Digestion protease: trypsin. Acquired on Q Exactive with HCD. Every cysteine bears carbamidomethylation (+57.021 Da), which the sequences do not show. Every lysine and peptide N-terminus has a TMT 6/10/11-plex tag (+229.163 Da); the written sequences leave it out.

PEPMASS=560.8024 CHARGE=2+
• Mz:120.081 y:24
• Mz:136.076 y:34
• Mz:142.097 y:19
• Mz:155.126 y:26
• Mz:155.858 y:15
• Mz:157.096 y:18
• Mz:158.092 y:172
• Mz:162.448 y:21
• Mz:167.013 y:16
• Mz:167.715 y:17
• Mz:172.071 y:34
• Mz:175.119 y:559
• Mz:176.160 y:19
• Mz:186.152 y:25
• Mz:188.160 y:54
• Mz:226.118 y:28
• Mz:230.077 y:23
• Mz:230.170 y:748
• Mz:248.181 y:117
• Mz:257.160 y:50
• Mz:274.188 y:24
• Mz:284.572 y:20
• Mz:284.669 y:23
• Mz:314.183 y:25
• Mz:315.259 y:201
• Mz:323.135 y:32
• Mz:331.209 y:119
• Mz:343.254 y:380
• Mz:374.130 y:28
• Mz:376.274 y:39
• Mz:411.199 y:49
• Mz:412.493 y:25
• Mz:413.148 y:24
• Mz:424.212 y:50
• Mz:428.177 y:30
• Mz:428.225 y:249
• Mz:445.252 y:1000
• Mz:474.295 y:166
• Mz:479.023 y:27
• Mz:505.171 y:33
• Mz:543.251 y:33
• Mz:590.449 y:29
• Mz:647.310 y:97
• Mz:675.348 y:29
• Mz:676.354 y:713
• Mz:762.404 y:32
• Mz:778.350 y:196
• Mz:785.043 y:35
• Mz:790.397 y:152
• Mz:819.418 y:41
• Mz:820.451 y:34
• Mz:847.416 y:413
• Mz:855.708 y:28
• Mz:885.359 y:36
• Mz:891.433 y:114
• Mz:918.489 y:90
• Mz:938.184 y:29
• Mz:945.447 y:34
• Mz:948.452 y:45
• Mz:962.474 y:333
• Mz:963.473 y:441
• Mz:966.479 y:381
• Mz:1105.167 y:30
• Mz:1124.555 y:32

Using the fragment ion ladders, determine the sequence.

The precursor appears at m/z 560.8024 with charge 2+; its neutral mass is 1119.590 Da.

Here is the y series, read from the C-terminus and starting from water plus a proton (19.018):
y1 175.119: +156.101 = R
y2 274.188: +99.069 = V
y3 331.209: +57.021 = G
y4 445.252: +114.043 = N
y6 647.310: +202.058 = possibly A + M, or D + S (order not shown)
y7 778.350: +131.040 = M
Going from the last y ion to the whole peptide (MH+): 342.25 = L/I with the terminal +229.16

Beginning at a proton (1.007), read the b ions from the N-terminus:
b1 343.254: +342.247 = L/I with the terminal +229.16
b2 474.295: +131.041 = M
b4 676.354: +202.059 = possibly A + M, or D + S (order not shown)
b5 790.397: +114.043 = N
b6 847.416: +57.019 = G
How far from the last b ion to MH+ minus water? 255.17 = possibly R + V (order not shown)

Result: LM[202.059 Da]NGVR, incomplete where a mass is shown. Any L could be I.

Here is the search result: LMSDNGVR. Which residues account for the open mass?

202.059 Da is SD, whose residues add up to 202.059.
Whole peptide: calculated 1119.591 Da, measured 1119.590.

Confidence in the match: 99%
Fragment matches: 445.252 = y4 | 230.170 = tag ion | 676.354 = b4 | 175.119 = y1 | 847.416 = b6 | 343.254 = b1 | 428.225 = y4-NH3 | 315.259 = a1 | 778.350 = y7 | 158.092 = y1-NH3 | 474.295 = b2 | 790.397 = b5 | 331.209 = y3 | 647.310 = y6 | 257.160 = y2-NH3 | 819.418 = a6 | 172.071 = NG internal | 543.251 = y5-NH3 | 762.404 = a5 | 374.130 = SDNG internal | 314.183 = y3-NH3 | 274.188 = y2 | 230.077 = DN internal | 157.096 = GV internal